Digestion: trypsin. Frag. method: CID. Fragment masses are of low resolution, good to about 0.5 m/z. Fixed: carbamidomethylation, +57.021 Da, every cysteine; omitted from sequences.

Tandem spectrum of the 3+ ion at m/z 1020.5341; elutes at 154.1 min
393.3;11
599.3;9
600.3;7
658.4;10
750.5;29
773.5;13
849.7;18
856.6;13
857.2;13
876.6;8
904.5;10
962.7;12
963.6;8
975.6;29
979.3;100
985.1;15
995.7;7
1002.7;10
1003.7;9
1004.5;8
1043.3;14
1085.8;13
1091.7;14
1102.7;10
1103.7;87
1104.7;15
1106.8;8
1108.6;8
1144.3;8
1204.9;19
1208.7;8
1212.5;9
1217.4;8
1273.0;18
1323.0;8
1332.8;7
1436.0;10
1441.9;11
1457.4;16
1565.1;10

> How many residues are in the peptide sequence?
A total of 27 residues.

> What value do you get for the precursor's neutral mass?
Using (m/z − 1.00728) × 3, the mass is 3058.580 Da.

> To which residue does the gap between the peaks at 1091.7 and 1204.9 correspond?
A residue mass of 113.1, that of leucine or isoleucine (L/I), matches the observed gap of 113.2.

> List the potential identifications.
VTDTVQEMAQPIVDSLQLELVDIEFVK
Conf.: firm

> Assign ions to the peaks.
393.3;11 y3+
599.3;9 ?
600.3;7 ?
658.4;10 ?
750.5;29 y6+
773.5;13 b7+
849.7;18 y7+
856.6;13 ?
857.2;13 ?
876.6;8 a8+
904.5;10 b8+
962.7;12 y8+
963.6;8 y8+ isotope
975.6;29 b9+
979.3;100 y17++
985.1;15 b18++
995.7;7 ?
1002.7;10 ?
1003.7;9 ?
1004.5;8 ?
1043.3;14 y18++
1085.8;13 ?
1091.7;14 y9+
1102.7;10 ?
1103.7;87 b10+
1104.7;15 b10+ isotope
1106.8;8 ?
1108.6;8 ?
1144.3;8 y20++
1204.9;19 y10+
1208.7;8 y21++
1212.5;9 ?
1217.4;8 ?
1273.0;18 y22++
1323.0;8 ?
1332.8;7 y11+
1436.0;10 ?
1441.9;11 ?
1457.4;16 b26++
1565.1;10 ?

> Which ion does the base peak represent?
m/z 979.3 is assigned as y17++, that is, the last 17 residues (PIVDSLQLELVDIEFVK), charge 2+.

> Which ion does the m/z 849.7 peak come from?
The m/z 849.7 peak is y7+, meaning the last 7 residues (VDIEFVK), charge 1+.